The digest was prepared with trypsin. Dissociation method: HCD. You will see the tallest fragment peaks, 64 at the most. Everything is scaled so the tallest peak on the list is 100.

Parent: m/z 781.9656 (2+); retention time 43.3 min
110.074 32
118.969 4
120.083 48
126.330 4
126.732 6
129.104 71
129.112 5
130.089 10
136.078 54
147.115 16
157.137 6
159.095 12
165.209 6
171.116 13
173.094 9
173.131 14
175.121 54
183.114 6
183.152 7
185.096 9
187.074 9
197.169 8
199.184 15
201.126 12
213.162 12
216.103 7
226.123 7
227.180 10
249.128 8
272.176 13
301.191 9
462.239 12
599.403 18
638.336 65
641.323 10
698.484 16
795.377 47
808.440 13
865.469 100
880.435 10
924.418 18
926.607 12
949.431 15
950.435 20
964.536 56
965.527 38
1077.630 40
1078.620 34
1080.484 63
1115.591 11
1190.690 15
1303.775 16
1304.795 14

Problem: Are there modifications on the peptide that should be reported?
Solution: Nope.

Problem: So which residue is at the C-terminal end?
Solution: R, arginine.

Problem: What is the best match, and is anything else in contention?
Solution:
1. KMLLLVGGLPPGPDR (very high, 99%)

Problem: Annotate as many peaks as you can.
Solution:
y9 865.47
y6 638.34
y10 964.54
y1 175.12
y11 1077.63
b5 599.40
b6 698.48
y13 1303.78
y12 1190.69
y8 808.44

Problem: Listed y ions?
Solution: y1, y6, y8, y9, y10, y11, y12 and y13.

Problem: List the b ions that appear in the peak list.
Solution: b5 and b6.